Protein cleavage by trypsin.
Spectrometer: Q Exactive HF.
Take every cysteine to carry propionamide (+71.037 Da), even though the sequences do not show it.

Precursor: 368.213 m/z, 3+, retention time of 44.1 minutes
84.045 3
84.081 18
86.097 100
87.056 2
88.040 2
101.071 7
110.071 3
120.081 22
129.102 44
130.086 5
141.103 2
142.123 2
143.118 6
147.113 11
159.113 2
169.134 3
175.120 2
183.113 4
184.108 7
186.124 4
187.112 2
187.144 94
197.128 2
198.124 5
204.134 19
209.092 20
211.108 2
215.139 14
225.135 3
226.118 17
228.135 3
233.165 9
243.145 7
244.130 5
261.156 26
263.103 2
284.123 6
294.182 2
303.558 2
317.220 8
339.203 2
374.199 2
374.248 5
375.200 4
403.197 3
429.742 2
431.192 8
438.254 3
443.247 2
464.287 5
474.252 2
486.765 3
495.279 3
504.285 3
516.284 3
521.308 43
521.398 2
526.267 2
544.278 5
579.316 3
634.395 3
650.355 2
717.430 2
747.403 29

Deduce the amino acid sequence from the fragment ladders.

A neutral mass of 1101.617 Da follows from the precursor at m/z 368.213 with charge 3+.

y series, reading in from the C-terminus, initial value water plus a proton (19.018):
y1 147.113: +128.095 = K
y2 204.134: +57.021 = G
y3 317.220: +113.086 = L/I
y4 464.287: +147.067 = F
y5 579.316: +115.029 = D
y6 650.355: +71.039 = A
y7 747.403: +97.048 = P
The last y ion falls 355.22 short of MH+, which corresponds to residues not identified by this step

From these steps alone: [gap 355.22]PADFLGK. I and L are not distinguished.

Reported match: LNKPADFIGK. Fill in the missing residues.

The gap of 355.22 is LNK, calculated 355.222.
The peptide's calculated mass is 1101.618 Da.

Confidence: 99%
Explained peaks: y1 (147.113); y2 (204.134); y3 (317.220); y3++ (159.113); y4 (464.287); y5 (579.316); y6 (650.355); y7 (747.403); y8++ (438.254); y9++ (495.279); b2 (228.135); y1-H2O (129.102); y1-NH3 (130.086); y2-H2O (186.124); y8-NH3++ (429.742); y9-NH3++ (486.765); b2-NH3 (211.108); b3-NH3 (339.203); internal PAD (284.123); internal PADF (431.192); internal PADFI (544.278); imm. K-NH3 (84.081); imm. L/I (86.097); imm. N (87.056); imm. D (88.040); imm. F (120.081)